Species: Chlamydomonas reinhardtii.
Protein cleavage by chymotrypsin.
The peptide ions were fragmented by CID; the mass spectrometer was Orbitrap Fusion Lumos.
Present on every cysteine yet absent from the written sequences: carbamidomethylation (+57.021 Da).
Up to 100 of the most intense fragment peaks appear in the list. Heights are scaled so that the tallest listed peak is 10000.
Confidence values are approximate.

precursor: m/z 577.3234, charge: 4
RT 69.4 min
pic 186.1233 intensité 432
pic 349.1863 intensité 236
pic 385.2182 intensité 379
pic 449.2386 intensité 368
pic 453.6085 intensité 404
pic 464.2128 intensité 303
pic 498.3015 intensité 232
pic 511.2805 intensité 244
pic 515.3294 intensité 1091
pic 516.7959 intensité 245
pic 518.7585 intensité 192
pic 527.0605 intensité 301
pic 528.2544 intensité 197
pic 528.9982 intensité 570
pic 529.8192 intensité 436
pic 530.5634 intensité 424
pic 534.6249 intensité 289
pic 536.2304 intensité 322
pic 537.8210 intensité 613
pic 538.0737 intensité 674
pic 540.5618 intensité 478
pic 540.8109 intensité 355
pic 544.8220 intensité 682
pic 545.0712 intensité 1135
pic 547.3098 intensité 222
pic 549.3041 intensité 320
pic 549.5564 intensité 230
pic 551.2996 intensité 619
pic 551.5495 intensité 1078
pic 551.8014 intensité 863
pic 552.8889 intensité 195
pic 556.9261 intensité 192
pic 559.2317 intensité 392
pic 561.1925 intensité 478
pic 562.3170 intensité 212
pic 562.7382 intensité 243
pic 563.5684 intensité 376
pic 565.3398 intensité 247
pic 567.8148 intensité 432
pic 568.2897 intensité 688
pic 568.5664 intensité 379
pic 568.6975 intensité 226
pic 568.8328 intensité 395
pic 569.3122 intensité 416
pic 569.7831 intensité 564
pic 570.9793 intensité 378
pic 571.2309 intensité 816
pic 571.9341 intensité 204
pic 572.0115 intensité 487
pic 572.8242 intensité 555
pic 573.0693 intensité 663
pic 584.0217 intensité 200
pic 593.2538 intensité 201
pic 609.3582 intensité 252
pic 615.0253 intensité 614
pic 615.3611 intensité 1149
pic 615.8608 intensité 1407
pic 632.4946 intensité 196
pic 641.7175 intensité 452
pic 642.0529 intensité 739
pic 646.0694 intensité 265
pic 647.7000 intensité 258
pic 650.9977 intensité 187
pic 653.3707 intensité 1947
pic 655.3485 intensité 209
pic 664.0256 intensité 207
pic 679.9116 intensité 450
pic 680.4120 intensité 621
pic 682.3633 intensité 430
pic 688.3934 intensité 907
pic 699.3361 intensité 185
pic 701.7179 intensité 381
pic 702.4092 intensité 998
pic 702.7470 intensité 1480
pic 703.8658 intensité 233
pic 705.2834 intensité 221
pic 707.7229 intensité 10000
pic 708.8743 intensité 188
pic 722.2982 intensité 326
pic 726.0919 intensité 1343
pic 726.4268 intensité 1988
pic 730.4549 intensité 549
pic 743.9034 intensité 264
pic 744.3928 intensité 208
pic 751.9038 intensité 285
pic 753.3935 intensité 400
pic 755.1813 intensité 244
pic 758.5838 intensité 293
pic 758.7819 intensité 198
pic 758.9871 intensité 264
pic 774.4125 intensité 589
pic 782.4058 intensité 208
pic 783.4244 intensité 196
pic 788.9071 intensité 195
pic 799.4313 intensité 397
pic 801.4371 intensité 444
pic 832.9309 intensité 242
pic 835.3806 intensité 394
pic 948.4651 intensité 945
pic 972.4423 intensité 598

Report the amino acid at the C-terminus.
L/I, that is, leucine or isoleucine.

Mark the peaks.
y5+ 515.3294; y7+ +SK 730.4549; y11++ 529.8192; y12++ +A 565.3398; y13++ +T 615.8608; y14++ +K 679.9116; y14+++ 453.6085; y16+++ +LI 528.9982; y17+++ +E 572.0115; y18+++ +E 615.0253; y19+++ +D 653.3707; y20+++ +Y 707.7229; b2+ +GK 186.1233; b3+ +Y 349.1863; b4+ +D 464.2128; b5+ +E 593.2538; b6+ +E 722.2982; b7+ +L 835.3806; b8+ +I 948.4651; b13++ 703.8658; b14++ +V 753.3935; b15++ +A 788.9071; y5-NH3+ 498.3015; b14-H2O++ 744.3928; prec-H2O++++ 572.8242; prec-NH3++++ 573.0693; internal KYDE 536.2304; y18+++ iso1 615.3611; y14++ iso1 680.4120

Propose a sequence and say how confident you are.
GKYDEELIKTAGTVASKGRGIL (prob. 99%)

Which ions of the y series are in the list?
y5, y7, y11, y12, y13, y14, y16, y17, y18, y19 and y20.

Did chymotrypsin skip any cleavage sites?
No cut occurred after Y3 and L7, so the count is 2.

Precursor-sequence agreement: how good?
The deviation from the calculated m/z of 577.3233 is +0.1 ppm.